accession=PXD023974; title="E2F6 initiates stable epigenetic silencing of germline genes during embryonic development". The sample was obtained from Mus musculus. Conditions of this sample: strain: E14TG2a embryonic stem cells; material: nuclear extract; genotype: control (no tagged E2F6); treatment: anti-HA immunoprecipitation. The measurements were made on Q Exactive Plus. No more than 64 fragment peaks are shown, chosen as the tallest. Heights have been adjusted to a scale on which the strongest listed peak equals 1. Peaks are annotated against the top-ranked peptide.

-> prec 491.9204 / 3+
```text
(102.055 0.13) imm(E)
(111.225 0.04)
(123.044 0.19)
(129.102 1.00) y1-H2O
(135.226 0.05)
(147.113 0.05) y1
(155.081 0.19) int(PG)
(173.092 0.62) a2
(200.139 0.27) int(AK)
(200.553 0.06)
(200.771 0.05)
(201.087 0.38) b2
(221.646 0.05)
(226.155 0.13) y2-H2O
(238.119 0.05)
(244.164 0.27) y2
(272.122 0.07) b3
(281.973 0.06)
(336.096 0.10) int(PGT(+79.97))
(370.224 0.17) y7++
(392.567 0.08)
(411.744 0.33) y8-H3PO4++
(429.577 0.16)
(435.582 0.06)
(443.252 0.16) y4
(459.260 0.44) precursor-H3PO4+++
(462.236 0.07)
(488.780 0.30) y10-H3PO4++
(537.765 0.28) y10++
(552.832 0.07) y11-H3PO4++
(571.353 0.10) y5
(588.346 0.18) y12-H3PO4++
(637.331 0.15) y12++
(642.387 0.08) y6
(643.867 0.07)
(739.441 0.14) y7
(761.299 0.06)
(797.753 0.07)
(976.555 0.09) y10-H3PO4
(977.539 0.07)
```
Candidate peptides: {"AEAKPGT(+79.97)PAKAQPK": "confident"}
PTMs: phosphorylation on T7; Chemical formula: C61H105N18O22P; Calculated monoisotopic mass: 1472.7388 Da; Matched intensity: 83%; Bond coverage: 9 of 13; Source protein: Nucleolar and coiled-body phosphoprotein 1 (Nolc1, E9Q5C9); Observed mass: 1472.739 Da; Order not shown by the fragments: A1-E2, P5-T7, A11-Q12